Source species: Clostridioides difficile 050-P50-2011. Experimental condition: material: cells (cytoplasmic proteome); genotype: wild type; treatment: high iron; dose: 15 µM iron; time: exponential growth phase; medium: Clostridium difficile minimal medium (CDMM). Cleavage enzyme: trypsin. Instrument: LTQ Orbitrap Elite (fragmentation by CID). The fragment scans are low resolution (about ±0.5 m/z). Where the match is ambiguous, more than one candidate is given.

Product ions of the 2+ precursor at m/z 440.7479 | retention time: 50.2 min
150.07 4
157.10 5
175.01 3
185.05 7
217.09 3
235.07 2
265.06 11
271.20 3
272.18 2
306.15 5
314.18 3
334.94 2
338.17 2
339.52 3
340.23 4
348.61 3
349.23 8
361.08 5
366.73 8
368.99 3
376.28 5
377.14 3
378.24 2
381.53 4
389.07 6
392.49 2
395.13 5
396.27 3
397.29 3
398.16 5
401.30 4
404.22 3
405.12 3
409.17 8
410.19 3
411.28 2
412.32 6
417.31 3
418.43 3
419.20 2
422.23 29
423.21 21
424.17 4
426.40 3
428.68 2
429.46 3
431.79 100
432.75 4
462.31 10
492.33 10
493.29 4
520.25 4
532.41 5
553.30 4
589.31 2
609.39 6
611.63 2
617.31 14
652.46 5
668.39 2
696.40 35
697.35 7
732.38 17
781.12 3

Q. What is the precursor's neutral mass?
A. 879.481 Da, i.e. (m/z − 1.00728) × 2.

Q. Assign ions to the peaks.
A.
y3 +SSR: 349.23
y4 +L: 462.31
y5 +F: 609.39
y6 +S: 696.40
b5: 532.41
b4-H2O: 401.30
p-H2O++: 431.79
y6 iso1: 697.35

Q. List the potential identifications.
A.
1) ALSFLSSR (99%)

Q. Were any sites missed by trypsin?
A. No missed cleavages.

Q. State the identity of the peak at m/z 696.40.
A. You are looking at y6 at m/z 696.40, which corresponds to the last 6 residues (SFLSSR), charge 1+.

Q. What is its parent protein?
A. Membrane protein (SAMEA1710456_03622, A0AAX3H751), residues 312 to 319; the same sequence is also encoded elsewhere (other genes: 2).

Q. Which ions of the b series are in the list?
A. b5.